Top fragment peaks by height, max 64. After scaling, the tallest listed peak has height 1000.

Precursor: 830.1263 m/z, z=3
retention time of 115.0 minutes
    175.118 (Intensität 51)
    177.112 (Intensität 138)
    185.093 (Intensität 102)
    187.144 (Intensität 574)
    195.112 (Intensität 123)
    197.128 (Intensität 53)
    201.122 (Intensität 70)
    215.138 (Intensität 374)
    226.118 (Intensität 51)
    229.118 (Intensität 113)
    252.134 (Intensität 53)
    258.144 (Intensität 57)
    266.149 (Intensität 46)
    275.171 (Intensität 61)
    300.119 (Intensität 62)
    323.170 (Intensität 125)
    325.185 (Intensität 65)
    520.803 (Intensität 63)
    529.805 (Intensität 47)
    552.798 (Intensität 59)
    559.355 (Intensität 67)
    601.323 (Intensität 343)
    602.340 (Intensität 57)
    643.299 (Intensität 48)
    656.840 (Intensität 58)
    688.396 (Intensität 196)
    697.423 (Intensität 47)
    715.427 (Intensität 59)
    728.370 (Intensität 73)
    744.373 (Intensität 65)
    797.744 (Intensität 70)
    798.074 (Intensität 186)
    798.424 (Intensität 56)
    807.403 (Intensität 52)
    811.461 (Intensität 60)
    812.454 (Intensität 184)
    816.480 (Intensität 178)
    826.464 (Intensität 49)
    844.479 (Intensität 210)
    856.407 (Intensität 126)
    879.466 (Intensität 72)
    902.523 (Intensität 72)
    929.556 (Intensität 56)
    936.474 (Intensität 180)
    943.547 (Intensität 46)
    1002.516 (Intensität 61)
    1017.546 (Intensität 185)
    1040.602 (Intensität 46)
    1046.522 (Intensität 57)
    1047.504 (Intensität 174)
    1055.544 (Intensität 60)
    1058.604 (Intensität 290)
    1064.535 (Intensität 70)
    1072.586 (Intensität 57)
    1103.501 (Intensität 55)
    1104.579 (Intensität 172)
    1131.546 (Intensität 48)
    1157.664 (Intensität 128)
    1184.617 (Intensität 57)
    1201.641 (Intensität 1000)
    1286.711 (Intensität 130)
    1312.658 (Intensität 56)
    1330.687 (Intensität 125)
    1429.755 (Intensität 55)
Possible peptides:
  TLTGKTITLEVEPSDTIENVKAK isolated at M+1, probability 90%
Modified residues: none; Formula: C108H187N27O39; Calculated monoisotopic mass: 2486.3479 Da; Matched intensity: 63%; Backbone bonds with an ion: 13 of 22; Residues whose order the peaks leave open: T1-L2, T3-T6, T16-I17, N19-K23
Peak labels:
185.093 PS internal
187.144 a2
197.128 b2-H2O
201.122 y2-NH3
215.138 b2
229.118 EV internal
300.119 PSD internal
520.803 b10-H2O^2
529.805 b10^2
552.798 y10^2
559.355 y5
601.323 y11^2
602.340 b6
656.840 y12-H2O^2
688.396 y6
697.423 b7-H2O
715.427 b7
816.480 b8
902.523 y8
929.556 b9
1017.546 y9
1040.602 b10-H2O
1058.604 b10
1104.579 y10
1157.664 b11
1184.617 y11-NH3
1201.641 y11
1286.711 b12
1312.658 y12-H2O
1330.687 y12
1429.755 y13

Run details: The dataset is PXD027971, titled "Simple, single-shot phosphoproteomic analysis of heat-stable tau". Species listed for the study: Macaca mulatta and Rattus norvegicus. The sample: material: dorsolateral prefrontal cortex; time: 19.5 years of age; age group: aged, low tau phosphorylation; extract: heat-stable fraction, TiO2 phosphopeptide enrichment. The protein sample was treated with trypsin for digestion. Run on Q Exactive.